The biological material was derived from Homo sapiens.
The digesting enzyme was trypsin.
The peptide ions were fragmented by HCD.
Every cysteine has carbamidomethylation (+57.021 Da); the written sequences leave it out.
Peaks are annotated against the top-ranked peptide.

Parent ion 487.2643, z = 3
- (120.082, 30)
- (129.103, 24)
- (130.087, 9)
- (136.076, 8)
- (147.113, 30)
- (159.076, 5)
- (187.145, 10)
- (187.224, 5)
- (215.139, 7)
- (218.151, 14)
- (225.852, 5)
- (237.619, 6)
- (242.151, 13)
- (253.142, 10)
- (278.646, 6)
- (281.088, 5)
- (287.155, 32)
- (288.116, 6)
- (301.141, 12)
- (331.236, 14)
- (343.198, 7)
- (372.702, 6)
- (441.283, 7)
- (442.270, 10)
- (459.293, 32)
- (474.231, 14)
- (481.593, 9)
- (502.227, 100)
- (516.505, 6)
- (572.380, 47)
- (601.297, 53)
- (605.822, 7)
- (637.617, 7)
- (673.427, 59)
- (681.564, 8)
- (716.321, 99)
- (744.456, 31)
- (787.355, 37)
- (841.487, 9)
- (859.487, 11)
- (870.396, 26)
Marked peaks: 147.11 y1 +K, 218.15 y2 +A, 331.24 y3 +I, 459.29 y4 +Q, 572.38 y5 +L, 673.43 y6 +T, 744.46 y7 +A, 859.49 y8 +D, 502.23 b4, 601.30 b5 +V, 716.32 b6 +D, 787.36 b7 +A, 129.10 y1-H2O, 130.09 y1-NH3, 441.28 y4-H2O, 442.27 y4-NH3, 841.49 y8-H2O, 870.40 b8-H2O, 474.23 a4, 481.59 p-NH3 3+, 187.15 internal TL-CO, 215.14 internal TL, 242.15 internal LQ, 343.20 internal TLQ
Candidates, best first:
1. TRDEVDATLQIAK: 99%
PTMs: none
Calculated mass: 1458.7678 Da
Share of listed intensity explained: 80%
Bond coverage: 9 of 12
Protein's organism: Homo sapiens
Measured neutral mass: 1458.771 Da
Stretches of unproven order: T1-E4